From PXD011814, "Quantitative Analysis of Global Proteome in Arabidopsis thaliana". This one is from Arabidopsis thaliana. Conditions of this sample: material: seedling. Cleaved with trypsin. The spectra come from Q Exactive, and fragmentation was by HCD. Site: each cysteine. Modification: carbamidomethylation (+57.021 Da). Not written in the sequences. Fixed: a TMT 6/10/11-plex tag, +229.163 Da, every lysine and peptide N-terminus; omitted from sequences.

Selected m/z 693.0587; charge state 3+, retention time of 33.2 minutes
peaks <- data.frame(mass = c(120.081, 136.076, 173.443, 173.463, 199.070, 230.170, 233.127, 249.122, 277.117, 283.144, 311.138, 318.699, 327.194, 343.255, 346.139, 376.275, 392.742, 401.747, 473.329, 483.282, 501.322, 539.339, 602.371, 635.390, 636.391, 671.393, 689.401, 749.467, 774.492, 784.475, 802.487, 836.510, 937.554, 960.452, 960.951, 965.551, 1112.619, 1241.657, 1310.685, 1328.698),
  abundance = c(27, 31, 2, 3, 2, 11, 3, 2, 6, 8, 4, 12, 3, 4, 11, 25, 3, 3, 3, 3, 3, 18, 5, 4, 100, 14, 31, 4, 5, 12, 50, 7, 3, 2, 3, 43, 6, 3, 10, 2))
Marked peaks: 376.275 (y1); 539.339 (y2); 636.391 (y3); 318.699 (y3 2+); 749.467 (y4); 836.510 (y5); 483.282 (y6 2+); 343.255 (b1); 501.322 (b3); 602.371 (b4); 689.401 (b5); 802.487 (b6); 965.551 (b7); 1112.619 (b8); 1241.657 (b9); 1328.698 (b10); 671.393 (b5-H2O); 784.475 (b6-H2O); 1310.685 (b10-H2O); 473.329 (a3); 774.492 (a6); 937.554 (a7); 249.122 (int. FE-CO); 277.117 (int. FE); 283.144 (int. YF-CO); 311.138 (int. YF); 120.081 (F immonium); 136.076 (Y immonium); 230.170 (whole tag)
Match: ISATSIYFESLPYK [confident]
PTMs: only the fixed ones; Chemical formula: C93[13C]8H155N17[15N]2O27; Calculated monoisotopic mass: 2076.1549 Da; Precursor mass error: -0.3 ppm; Backbone bonds with an ion: 12 of 13; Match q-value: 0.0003